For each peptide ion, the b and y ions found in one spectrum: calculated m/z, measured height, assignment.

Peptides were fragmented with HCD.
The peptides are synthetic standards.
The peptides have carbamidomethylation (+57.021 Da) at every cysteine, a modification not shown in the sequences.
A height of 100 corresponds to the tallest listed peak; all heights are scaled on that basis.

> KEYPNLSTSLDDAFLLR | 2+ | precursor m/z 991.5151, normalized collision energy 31
175.119 17 y1
258.145 11 b2
288.203 6 y2
401.287 6 y3
421.208 63 b3
518.261 2 b4
548.355 6 y4
619.393 54 y5
632.304 6 b5
682.322 1 b12^2+
717.841 2 b13^2+
734.420 33 y6
745.388 15 b6
781.415 30 y14^2+
832.420 7 b7
849.446 18 y7
862.946 37 y15^2+
933.468 3 b8
962.531 13 y8
1020.500 1 b9
1049.563 30 y9
1133.584 3 b10
1150.610 39 y10
1237.642 83 y11
1248.611 5 b11
1350.726 22 y12
1363.638 6 b12
1434.675 2 b13
1464.769 19 y13
1561.822 100 y14
1581.743 2 b14
1694.827 1 b15
1724.885 11 y15
1807.911 2 b16
1853.928 7 y16

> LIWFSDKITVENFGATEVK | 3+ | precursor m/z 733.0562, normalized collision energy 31
147.113 26 y1
227.175 65 b2
246.181 40 y2
375.224 12 y3
376.203 3 y7^2+
413.255 23 b3
476.271 29 y4
547.309 20 y5
552.808 3 b9^2+
560.323 13 b4
604.330 100 y6
718.393 17 y13^2+
751.398 48 y7
762.382 6 b6
775.907 9 y14^2+
819.423 35 y15^2+
865.441 56 y8
890.477 9 b7
892.957 50 y16^2+
976.494 9 b17^2+
985.997 78 y17^2+
994.484 56 y9
1003.561 11 b8
1093.552 25 y10
1104.609 11 b9
1194.600 63 y11
1307.684 23 y12

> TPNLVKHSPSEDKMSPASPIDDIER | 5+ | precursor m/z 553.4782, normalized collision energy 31
175.119 13 y1
199.108 5 b2
304.162 15 y2
313.151 2 b3
324.153 1 y5^2+
417.246 26 y3
426.235 4 b4
429.222 16 y7^2+
439.248 6 b8^2+
472.738 1 y8^2+
525.303 4 b5
531.291 1 b10^2+
532.273 30 y4
551.275 4 b15^3+
568.270 4 y15^3+
583.626 2 b16^3+
595.812 2 b11^2+
607.305 14 b17^3+
636.316 28 b18^3+
647.299 100 y5
653.325 4 b12^2+
668.667 3 b19^3+
717.373 2 b13^2+
760.384 11 y6
782.893 2 b14^2+
826.409 5 b15^2+
851.901 2 y15^2+
857.436 6 y7
877.489 4 b8
910.454 1 b17^2+
953.970 2 b18^2+

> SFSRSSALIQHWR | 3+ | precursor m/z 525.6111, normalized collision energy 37
175.119 47 y1
235.108 15 b2
249.632 17 y3^2+
283.140 1 b5^2+
313.662 3 y4^2+
322.140 1 b3
361.198 44 y2
370.204 5 y5^2+
418.717 1 b8^2+
478.241 5 b4
498.257 76 y3
565.273 4 b5
626.316 100 y4
652.305 12 b6
670.863 16 y11^2+
723.342 94 b7
739.400 44 y5
744.397 5 y12^2+
836.426 90 b8
852.484 6 y6
923.521 4 y7
949.510 14 b9
1077.569 8 b10
1097.585 2 y9

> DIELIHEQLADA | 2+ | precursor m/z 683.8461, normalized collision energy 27
205.082 100 y2
229.118 98 b2
276.119 19 y3
358.161 37 b3
471.245 22 b4
489.748 20 b8^2+
546.290 28 b9^2+
850.430 14 b7
896.447 24 y8
978.489 78 b8
1009.531 15 y9
1091.573 74 b9
1138.574 24 y10
1162.610 72 b10

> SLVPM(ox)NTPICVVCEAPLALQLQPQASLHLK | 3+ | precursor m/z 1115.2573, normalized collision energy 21
201.123 75 b2
300.192 50 b3
759.371 50 b7
828.993 25 y15^2+
893.520 100 y8
1021.579 50 y9
1293.201 75 y23^2+
1522.790 75 y27^2+

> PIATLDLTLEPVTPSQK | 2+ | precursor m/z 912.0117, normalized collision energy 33
147.113 2 y1
211.144 39 b2
275.171 5 y2
282.181 40 b3
362.203 7 y3
383.229 28 b4
459.256 98 y4
496.313 7 b5
560.304 33 y5
611.340 34 b6
659.372 2 y6
724.424 8 b7
756.425 100 y7
825.472 7 b8
885.468 24 y8
938.556 3 b9
998.552 23 y9
1067.598 8 b10
1099.599 35 y10
1212.683 16 y11
1327.710 24 y12
1440.794 10 y13
1541.842 9 y14
1612.879 7 y15

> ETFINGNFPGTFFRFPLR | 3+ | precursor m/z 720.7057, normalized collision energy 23
175.119 2 y1
231.098 5 b2
378.166 13 b3
491.250 5 b4
605.293 3 b5
619.346 24 y10^2+
692.880 15 y11^2+
749.901 13 y12^2+
778.412 49 y13^2+
835.434 100 y14^2+
891.976 27 y15^2+
965.510 13 y16^2+

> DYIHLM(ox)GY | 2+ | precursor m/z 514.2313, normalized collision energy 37
182.081 100 y1
239.103 62 y2
279.098 32 b2
386.138 15 y3
392.182 5 b3
499.222 14 y4
529.241 73 b4
636.281 19 y5
642.325 43 b5
749.365 19 y6
789.360 14 b6
846.381 5 b7

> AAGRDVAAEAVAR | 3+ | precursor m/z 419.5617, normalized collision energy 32
143.081 14 b2
173.116 3 y3^2+
175.119 43 y1
208.634 2 y4^2+
246.156 39 y2
285.653 4 b6^2+
321.172 5 b7^2+
345.224 44 y3
356.204 3 b4
356.690 1 b8^2+
416.262 100 y4
421.212 1 b9^2+
471.231 23 b5
529.291 1 y10^2+
545.304 62 y5
557.802 38 y11^2+
570.299 52 b6
593.320 26 y12^2+
616.341 44 y6
641.337 68 b7
687.378 10 y7
712.374 35 b8
786.447 2 y8
841.416 12 b9
901.474 2 y9
912.453 3 b10

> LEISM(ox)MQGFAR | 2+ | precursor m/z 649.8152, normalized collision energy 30
175.119 29 y1
243.134 100 b2
246.156 10 y2
356.218 6 b3
428.694 3 y7^2+
450.246 26 y4
472.210 6 y8^2+
528.752 16 y9^2+
578.305 23 y5
593.273 3 y10^2+
709.345 13 y6
856.380 23 y7
943.412 84 y8
1056.496 48 y9
1185.539 6 y10